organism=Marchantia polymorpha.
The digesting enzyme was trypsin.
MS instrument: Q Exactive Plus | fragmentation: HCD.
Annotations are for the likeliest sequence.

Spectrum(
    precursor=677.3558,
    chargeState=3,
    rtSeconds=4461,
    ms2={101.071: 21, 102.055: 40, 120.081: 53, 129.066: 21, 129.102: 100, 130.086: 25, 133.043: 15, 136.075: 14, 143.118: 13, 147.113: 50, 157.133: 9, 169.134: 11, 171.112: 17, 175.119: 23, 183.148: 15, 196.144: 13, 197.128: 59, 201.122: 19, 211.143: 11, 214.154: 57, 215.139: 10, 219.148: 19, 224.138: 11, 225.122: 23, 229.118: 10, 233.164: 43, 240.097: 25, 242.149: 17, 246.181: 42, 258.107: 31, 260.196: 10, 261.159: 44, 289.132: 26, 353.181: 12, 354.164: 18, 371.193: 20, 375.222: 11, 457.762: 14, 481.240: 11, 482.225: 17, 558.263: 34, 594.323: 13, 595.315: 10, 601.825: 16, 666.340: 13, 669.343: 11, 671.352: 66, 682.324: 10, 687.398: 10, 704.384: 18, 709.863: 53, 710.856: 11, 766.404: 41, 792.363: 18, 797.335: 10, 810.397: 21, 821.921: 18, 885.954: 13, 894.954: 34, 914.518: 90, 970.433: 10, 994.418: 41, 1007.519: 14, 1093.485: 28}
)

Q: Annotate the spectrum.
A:
101.071,a1
102.055,immonium E
129.102,y1-H2O
130.086,y1-NH3
133.043,immonium C(cam)
147.113,y1
183.148,int(PL-CO)
201.122,int(LS)
211.143,int(PL)
214.154,a2
224.138,b2-H2O
225.122,b2-NH3
229.118,int(EV)
240.097,int(EQ-H2O)
242.149,b2
246.181,y2
258.107,int(EQ)
289.132,int(C[Carbamidomethyl]K)
353.181,b3-H2O
354.164,b3-NH3
371.193,b3
375.222,y3
457.762,y8 2+
481.240,b4-H2O
482.225,b4-NH3
594.323,b5-H2O
601.825,y10 2+
666.340,y11 2+
669.343,int(PLSEIE)
671.352,precursor-H2O 3+
704.384,y6
709.863,y12 2+
766.404,y13 2+
810.397,b7-H2O
821.921,y14-NH3 2+
885.954,y15-H2O 2+
894.954,y15 2+
914.518,y8
970.433,b8-H2O

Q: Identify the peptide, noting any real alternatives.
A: {"QIEQLSEC[Carbamidomethyl]KPLSEIEVK": 0.99}

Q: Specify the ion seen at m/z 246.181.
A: The peak at m/z 246.181 is the ion y2, which here means the last 2 residues (VK), charge 1+.

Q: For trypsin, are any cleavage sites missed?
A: No.